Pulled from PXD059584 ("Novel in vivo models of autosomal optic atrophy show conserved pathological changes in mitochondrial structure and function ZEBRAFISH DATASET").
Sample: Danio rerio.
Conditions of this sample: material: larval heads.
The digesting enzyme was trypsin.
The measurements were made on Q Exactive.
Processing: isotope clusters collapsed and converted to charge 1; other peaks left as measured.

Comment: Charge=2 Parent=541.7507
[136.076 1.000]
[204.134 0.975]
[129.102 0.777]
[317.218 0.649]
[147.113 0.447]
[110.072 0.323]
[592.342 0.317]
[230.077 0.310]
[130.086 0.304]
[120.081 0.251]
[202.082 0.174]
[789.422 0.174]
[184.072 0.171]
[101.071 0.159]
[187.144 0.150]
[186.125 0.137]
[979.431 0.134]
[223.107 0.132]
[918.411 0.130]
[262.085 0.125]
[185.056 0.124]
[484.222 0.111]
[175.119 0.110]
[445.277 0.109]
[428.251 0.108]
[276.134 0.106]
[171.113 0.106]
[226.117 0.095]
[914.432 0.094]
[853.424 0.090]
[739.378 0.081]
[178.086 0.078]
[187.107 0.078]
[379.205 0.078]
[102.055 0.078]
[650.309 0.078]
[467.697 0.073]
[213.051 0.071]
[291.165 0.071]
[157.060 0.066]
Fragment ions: 147.113: y1+ +K, 204.134: y2+ +G, 317.218: y3+ +I, 445.277: y4+ +Q, 592.342: y5+ +F, 739.378: y6+ +M[+15.9949], 853.424: y7+ +N, 230.077: b2+ +ND, 129.102: y1-H2O+, 130.086: y1-NH3+, 186.125: y2-H2O+, 187.107: y2-NH3+, 428.251: y4-NH3+, 789.422: y7-CH4SO+, 213.051: b2-NH3+, 202.082: a2+, 171.113: int. IG, 262.085: int. NM[+15.9949], 276.134: int. FQ, 101.071: imm. Q, 120.081: imm. F
Candidates, best first: {"NDNM[+15.9949]FQIGK": 0.99}
PTMs: oxidation on M4; Matched intensity: 64%; Backbone bonds with an ion: 7 of 8; Protein: Activated RNA polymerase II transcriptional coactivator p15 (sub1a, Q504B1); Protein positions: 56-64; Taxon: Danio rerio; Order not fixed by the main ion series: N1-D2